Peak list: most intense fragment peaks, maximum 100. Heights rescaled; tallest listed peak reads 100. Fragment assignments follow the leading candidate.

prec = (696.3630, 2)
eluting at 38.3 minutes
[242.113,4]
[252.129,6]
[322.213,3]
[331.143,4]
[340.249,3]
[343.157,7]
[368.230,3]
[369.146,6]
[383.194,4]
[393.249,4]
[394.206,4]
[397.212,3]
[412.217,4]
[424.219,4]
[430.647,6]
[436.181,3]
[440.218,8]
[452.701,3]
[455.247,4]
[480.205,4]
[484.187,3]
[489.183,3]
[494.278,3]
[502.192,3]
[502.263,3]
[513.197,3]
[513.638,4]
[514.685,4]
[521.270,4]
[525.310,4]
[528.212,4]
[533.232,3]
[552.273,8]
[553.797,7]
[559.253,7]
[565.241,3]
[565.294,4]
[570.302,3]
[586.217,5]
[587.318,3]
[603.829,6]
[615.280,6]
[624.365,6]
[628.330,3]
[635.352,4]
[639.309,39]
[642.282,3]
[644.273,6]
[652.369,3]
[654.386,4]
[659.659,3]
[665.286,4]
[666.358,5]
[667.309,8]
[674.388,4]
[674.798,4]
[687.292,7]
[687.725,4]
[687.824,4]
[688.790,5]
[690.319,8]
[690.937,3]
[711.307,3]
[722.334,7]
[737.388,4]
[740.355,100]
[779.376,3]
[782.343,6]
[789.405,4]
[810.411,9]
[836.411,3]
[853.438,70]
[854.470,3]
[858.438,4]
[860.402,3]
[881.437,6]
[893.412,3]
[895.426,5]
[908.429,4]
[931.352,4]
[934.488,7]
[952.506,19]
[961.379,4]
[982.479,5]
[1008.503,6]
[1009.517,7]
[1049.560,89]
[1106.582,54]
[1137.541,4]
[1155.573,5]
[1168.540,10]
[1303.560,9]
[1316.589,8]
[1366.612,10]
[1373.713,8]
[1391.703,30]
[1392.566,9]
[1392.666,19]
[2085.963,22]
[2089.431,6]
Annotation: b4 at 343.157; a5 at 412.217; y4 at 424.219; SQYG internal at 436.181; b5 at 440.218; TSQY internal at 480.205; b6-H2O at 521.270; y5 at 552.273; y11++ at 553.797; y6 at 639.309; b7 at 652.369; y7 at 740.355; y8-NH3 at 836.411; y8 at 853.438; y9-H2O at 934.488; y9 at 952.506; y10 at 1049.560; y11 at 1106.582
Assignment: ADVGPVITSQYGGK (99%)
Modified residues: none | Formula: C61H98N16O21 | Theoretical neutral mass: 1390.7092 Da | Intensity explained: 49% | Bond coverage: 8 of 13 | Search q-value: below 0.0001 | Residues whose order the peaks leave open: A1-V3, Y11-K14

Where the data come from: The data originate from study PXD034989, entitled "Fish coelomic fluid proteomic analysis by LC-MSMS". Peptides were produced with trypsin as the protease. The measurements were made on timsTOF Pro.